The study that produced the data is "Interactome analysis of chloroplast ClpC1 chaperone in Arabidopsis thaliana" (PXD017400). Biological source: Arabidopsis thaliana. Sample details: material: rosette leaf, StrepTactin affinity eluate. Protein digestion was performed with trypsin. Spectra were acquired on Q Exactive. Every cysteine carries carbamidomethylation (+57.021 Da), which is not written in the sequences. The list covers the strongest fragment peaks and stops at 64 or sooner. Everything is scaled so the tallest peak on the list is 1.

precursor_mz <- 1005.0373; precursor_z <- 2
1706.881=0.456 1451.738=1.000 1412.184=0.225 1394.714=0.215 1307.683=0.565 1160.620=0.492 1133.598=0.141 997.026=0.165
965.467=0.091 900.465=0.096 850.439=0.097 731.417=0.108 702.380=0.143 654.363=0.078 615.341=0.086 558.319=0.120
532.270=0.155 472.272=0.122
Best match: not identified
Observed mass: 2008.060 Da